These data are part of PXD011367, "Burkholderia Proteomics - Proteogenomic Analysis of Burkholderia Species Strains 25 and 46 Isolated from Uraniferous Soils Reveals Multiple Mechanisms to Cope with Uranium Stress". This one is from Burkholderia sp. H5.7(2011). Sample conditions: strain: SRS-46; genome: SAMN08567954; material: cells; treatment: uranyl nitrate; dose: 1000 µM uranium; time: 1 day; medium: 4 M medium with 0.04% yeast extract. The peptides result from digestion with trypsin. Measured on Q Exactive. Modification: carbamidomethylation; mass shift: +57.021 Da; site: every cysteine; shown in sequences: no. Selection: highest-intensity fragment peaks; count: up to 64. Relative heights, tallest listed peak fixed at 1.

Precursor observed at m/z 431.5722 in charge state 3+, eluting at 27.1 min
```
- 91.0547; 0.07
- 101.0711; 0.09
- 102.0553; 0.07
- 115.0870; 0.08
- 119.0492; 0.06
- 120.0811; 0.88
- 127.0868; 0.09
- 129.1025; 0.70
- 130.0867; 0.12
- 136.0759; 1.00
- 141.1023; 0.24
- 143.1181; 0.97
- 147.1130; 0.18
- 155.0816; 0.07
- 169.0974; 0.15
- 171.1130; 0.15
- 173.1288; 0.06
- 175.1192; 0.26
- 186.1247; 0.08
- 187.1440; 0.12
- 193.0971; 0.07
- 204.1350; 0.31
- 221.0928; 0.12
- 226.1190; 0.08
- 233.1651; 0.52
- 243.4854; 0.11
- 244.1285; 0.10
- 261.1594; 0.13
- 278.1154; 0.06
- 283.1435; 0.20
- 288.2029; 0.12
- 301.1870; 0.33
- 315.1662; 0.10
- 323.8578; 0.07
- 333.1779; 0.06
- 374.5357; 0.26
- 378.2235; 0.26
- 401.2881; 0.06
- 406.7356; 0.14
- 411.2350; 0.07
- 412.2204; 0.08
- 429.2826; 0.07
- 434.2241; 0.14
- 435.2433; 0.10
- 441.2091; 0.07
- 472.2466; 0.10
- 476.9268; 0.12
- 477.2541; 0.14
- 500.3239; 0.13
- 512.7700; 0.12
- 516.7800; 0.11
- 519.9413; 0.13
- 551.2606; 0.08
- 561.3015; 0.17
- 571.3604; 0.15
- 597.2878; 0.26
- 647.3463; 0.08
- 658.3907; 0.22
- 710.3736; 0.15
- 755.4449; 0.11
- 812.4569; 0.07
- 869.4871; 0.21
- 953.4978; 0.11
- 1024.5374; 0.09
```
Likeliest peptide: LFYGGPSAAKPGK, very strong
Mods: none | Molecular formula: C61H93N15O16 | Precursor mass error: +1.8 ppm | Intensity explained: 54% | Cleavages seen: 11 of 12 | Order not fixed by the main ion series: L1-F2
Annotation:
```
- 91.0547; 0.07 (?)
- 101.0711; 0.09 (?)
- 102.0553; 0.07 (?)
- 115.0870; 0.08 (?)
- 119.0492; 0.06 (?)
- 120.0811; 0.88 (F immonium)
- 127.0868; 0.09 (int. GP-CO)
- 129.1025; 0.70 (y1-H2O)
- 130.0867; 0.12 (y1-NH3)
- 136.0759; 1.00 (Y immonium)
- 141.1023; 0.24 (?)
- 143.1181; 0.97 (?)
- 147.1130; 0.18 (y1)
- 155.0816; 0.07 (int. GP)
- 169.0974; 0.15 (?)
- 171.1130; 0.15 (?)
- 173.1288; 0.06 (?)
- 175.1192; 0.26 (?)
- 186.1247; 0.08 (y2-H2O)
- 187.1440; 0.12 (?)
- 193.0971; 0.07 (int. YG-CO)
- 204.1350; 0.31 (y2)
- 221.0928; 0.12 (int. YG)
- 226.1190; 0.08 (?)
- 233.1651; 0.52 (a2)
- 243.4854; 0.11 (?)
- 244.1285; 0.10 (?)
- 261.1594; 0.13 (b2)
- 278.1154; 0.06 (int. YGG)
- 283.1435; 0.20 (?)
- 288.2029; 0.12 (?)
- 301.1870; 0.33 (y3)
- 315.1662; 0.10 (?)
- 323.8578; 0.07 (?)
- 333.1779; 0.06 (?)
- 374.5357; 0.26 (?)
- 378.2235; 0.26 (y8²⁺)
- 401.2881; 0.06 (?)
- 406.7356; 0.14 (y9²⁺)
- 411.2350; 0.07 (?)
- 412.2204; 0.08 (?)
- 429.2826; 0.07 (y4)
- 434.2241; 0.14 (?)
- 435.2433; 0.10 (y10²⁺)
- 441.2091; 0.07 (?)
- 472.2466; 0.10 (?)
- 476.9268; 0.12 (?)
- 477.2541; 0.14 (?)
- 500.3239; 0.13 (y5)
- 512.7700; 0.12 (?)
- 516.7800; 0.11 (y11²⁺)
- 519.9413; 0.13 (?)
- 551.2606; 0.08 (?)
- 561.3015; 0.17 (?)
- 571.3604; 0.15 (y6)
- 597.2878; 0.26 (?)
- 647.3463; 0.08 (?)
- 658.3907; 0.22 (y7)
- 710.3736; 0.15 (?)
- 755.4449; 0.11 (y8)
- 812.4569; 0.07 (y9)
- 869.4871; 0.21 (y10)
- 953.4978; 0.11 (?)
- 1024.5374; 0.09 (?)
```
Likely co-fragmented peptide: GIPANKIYTEGK (3+, m/z 430.91): 171.1130 = b2, 333.1779 = y3, 434.2241 = y4, 597.2878 = y5, 710.3736 = y6